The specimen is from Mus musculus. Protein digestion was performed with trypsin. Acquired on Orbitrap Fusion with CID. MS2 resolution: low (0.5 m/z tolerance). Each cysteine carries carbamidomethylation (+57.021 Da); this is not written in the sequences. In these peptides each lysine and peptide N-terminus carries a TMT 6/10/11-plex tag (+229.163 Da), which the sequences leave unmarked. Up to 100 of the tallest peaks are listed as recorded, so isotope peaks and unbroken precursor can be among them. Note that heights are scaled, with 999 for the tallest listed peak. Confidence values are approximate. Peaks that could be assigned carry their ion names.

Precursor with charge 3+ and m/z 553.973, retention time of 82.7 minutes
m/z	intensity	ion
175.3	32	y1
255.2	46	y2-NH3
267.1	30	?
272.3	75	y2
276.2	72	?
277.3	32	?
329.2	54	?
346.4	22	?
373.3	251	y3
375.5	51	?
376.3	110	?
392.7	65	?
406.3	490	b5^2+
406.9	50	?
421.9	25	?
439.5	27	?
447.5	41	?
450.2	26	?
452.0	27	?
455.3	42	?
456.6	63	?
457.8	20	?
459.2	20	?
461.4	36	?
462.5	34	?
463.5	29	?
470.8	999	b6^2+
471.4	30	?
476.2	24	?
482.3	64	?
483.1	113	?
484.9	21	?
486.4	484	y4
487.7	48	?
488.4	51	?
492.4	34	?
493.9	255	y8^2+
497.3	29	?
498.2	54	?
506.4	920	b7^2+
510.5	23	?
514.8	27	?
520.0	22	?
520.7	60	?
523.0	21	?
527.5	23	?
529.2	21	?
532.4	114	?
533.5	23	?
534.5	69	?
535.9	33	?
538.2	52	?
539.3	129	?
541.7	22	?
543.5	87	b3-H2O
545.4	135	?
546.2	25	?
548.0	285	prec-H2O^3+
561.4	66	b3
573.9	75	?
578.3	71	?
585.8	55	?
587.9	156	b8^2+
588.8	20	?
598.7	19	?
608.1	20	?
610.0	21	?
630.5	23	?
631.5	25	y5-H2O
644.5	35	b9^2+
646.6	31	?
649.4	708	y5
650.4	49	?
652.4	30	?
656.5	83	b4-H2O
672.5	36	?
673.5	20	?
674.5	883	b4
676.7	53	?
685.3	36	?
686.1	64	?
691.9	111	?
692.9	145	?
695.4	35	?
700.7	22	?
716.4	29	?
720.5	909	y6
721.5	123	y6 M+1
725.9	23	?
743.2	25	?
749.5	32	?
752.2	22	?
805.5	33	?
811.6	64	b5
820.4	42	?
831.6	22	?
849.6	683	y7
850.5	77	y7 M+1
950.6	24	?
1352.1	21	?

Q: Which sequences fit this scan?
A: LMSLHEAYITPR
Match confidence: confident

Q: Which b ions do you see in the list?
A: b3, b4, b5, b6, b7, b8 and b9.

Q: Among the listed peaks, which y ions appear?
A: y1, y2, y3, y4, y5, y6, y7 and y8.

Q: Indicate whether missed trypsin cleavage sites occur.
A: Missed sites: 0.